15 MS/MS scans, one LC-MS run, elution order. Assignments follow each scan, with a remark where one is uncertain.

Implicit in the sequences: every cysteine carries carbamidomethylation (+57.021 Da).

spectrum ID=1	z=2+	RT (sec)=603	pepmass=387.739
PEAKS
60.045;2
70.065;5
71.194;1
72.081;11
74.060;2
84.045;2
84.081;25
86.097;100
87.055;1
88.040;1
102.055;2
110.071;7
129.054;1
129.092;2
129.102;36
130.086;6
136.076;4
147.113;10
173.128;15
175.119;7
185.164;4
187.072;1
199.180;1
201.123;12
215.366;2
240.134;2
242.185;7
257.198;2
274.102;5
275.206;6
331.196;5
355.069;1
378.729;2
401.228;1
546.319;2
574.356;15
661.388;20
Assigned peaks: 60.045 (imm S), 84.045 (imm E-18), 84.081 (imm K-17), 86.097 (imm L/I), 102.055 (imm E), 129.102 (y1-18), 130.086 (y1-17), 147.113 (y1), 173.128 (a2), 187.072 (internal GE), 201.123 (b2), 240.134 (b3-18), 242.185 (internal LK), 257.198 (y2-18), 274.102 (internal SGE), 275.206 (y2), 331.196 (y6^2+), 574.356 (y5), 661.388 (y6)
ID: LSGELKK
How sure: uncertain

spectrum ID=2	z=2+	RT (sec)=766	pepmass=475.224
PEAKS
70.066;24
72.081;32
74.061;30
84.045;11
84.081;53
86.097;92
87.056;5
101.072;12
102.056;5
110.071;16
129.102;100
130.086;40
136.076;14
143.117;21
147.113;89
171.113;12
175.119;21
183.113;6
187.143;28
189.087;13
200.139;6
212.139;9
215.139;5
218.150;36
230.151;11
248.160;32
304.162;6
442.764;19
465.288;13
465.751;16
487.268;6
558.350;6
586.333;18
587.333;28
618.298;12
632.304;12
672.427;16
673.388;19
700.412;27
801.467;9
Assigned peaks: none made
ID: no confident match

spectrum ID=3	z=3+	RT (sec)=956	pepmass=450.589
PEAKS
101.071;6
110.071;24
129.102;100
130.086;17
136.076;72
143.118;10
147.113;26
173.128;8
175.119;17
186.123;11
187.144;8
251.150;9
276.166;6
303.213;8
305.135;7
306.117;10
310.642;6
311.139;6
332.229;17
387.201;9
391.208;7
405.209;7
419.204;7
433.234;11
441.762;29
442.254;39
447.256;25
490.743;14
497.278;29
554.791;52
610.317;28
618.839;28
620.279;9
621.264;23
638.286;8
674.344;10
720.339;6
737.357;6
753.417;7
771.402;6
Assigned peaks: none made
ID: no confident match

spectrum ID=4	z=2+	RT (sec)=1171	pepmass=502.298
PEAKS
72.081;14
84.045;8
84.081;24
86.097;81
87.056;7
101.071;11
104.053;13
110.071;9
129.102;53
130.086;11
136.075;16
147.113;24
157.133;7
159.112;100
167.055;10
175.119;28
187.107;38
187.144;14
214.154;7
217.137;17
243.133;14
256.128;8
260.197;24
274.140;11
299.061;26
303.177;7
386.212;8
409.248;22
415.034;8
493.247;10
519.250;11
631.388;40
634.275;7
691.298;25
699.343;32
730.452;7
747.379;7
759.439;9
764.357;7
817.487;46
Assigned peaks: none made
ID: unassigned

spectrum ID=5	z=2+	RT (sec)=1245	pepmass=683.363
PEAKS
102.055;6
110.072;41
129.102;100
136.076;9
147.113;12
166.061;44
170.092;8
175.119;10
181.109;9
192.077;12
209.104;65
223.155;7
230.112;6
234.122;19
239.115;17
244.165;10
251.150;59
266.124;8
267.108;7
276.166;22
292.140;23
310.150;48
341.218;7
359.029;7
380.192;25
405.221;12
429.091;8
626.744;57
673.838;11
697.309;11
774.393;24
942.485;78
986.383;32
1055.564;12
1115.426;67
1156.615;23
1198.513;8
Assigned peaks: none made
ID: not identified

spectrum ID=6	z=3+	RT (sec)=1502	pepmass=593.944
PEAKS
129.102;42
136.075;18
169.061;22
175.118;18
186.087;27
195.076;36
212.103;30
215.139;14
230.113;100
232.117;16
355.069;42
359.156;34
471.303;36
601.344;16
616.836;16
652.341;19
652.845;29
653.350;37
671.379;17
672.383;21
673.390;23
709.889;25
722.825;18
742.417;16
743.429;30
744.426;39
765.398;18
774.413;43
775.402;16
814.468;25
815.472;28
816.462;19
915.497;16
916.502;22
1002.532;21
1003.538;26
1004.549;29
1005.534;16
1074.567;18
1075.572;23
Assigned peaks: none made
ID: no peptide assigned

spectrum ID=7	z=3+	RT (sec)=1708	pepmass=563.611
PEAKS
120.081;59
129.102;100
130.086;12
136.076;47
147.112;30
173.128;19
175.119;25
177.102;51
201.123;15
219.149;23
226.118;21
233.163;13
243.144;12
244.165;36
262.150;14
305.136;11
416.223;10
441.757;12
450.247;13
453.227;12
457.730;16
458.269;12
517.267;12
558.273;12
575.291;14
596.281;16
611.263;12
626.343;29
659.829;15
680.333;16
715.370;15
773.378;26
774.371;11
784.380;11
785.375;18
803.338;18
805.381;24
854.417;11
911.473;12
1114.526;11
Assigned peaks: 120.081 (imm F), 129.102 (y1-18), 130.086 (y1-17), 136.076 (imm Y), 147.112 (y1), 177.102 (a2), 244.165 (y2), 575.291 (b5), 854.417 (y7), 1114.526 (y9)
ID: GFNKQPYCEAHIPK
How sure: probable

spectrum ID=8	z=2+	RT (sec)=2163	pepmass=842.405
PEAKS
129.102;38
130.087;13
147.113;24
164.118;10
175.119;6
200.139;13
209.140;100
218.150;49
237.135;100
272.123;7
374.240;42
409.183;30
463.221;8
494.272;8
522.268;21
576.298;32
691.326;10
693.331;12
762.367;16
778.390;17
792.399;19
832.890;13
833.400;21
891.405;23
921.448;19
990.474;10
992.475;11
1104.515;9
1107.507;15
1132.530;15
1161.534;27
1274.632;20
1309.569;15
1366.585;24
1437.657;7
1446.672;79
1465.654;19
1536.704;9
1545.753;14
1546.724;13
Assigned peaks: 129.102 (y1-18), 130.087 (y1-17), 147.113 (y1), 200.139 (y2-18), 209.140 (a2), 218.150 (y2), 237.135 (b2), 272.123 (internal VGD), 374.240 (y4), 409.183 (b4), 494.272 (a5), 522.268 (b5), 576.298 (y6), 691.326 (y7), 693.331 (b7), 762.367 (y8), 792.399 (b8), 832.890 (p-18^2+), 891.405 (y9), 921.448 (b9), 990.474 (y10), 992.475 (b10), 1104.515 (y11), 1107.507 (b11), 1161.534 (y12), 1274.632 (y13), 1309.569 (b13), 1366.585 (b14), 1437.657 (a15), 1446.672 (y15), 1465.654 (b15), 1536.704 (b16), 1545.753 (y16)
ID: HVGDLGNVEADSDGVAK isolated at M+1
How sure: probable

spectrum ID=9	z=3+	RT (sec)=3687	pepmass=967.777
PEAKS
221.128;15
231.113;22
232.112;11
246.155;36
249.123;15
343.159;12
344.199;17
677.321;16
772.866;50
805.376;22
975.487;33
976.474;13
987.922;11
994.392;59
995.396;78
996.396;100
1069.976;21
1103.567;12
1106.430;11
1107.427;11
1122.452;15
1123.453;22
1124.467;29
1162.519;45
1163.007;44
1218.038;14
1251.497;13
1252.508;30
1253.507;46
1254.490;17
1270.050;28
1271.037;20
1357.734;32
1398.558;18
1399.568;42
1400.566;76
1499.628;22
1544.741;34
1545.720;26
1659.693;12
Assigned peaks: none made
ID: unidentified

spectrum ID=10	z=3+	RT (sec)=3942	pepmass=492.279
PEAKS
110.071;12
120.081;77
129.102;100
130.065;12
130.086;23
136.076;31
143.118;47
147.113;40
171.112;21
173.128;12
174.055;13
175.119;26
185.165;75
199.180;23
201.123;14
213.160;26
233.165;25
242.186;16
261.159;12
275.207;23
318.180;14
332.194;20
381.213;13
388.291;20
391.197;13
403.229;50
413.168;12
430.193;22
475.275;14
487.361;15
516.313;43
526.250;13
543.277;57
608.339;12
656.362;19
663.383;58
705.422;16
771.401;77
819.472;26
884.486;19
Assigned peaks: none made
ID: no reliable match

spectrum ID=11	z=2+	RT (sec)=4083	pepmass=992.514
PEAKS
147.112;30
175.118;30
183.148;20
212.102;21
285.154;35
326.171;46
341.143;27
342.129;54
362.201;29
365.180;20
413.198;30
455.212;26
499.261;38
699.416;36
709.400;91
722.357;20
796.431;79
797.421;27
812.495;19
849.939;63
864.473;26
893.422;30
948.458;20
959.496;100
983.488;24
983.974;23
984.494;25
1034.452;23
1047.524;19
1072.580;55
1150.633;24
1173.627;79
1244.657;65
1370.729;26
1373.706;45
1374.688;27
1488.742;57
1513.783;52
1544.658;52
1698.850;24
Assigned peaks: none made
ID: unknown
Seems to contain ions of: IGNPLDEATLYSPLHSQK/2 at m/z 992.01, with 147.112 (y1), 285.154 (b3), 362.201 (y3), 499.261 (y4), 709.400 (y6), 796.431 (y7), 959.496 (y8), 1072.580 (y9), 1173.627 (y10), 1244.657 (y11), 1373.706 (y12), 1488.742 (y13)

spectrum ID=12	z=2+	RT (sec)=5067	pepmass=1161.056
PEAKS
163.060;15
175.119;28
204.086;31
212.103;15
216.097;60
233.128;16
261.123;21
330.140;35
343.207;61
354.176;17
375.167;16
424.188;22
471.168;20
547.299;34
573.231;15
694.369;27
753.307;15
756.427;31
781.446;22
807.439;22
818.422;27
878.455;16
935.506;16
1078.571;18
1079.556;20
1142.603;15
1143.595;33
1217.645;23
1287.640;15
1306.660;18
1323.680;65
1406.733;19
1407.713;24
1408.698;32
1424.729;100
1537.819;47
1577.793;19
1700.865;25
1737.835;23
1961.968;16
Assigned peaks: none made
ID: unidentified

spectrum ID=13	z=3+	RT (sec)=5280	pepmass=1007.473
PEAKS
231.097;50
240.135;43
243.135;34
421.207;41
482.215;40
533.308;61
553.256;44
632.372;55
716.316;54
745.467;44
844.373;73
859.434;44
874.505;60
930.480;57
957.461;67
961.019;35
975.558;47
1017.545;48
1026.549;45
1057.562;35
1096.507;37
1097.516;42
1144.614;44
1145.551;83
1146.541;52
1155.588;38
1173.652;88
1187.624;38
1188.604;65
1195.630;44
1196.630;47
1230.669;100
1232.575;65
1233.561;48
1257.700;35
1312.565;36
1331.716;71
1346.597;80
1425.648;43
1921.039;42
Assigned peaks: none made
ID: unassigned

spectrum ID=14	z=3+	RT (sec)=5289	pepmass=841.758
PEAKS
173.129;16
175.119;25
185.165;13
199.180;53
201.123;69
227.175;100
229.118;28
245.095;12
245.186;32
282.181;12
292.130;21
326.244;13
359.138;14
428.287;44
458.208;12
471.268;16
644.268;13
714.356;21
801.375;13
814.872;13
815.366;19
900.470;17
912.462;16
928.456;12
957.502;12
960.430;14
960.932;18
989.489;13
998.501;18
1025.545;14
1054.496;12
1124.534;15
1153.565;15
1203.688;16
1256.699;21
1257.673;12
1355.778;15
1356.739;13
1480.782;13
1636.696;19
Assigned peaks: none made
ID: unidentified

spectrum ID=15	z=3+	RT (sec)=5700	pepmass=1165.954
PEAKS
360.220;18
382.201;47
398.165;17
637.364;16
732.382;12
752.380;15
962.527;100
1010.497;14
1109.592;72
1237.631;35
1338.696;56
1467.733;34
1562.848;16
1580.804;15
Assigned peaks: none made
ID: no confident match

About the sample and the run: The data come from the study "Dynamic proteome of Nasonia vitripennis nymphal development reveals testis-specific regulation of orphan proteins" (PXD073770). The biological material was derived from Nasonia vitripennis. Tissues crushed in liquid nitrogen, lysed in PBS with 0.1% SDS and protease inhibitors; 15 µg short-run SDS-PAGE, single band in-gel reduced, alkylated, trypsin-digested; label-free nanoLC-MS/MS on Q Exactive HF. The proteins had been digested by trypsin. The instrument used was Q Exactive HF.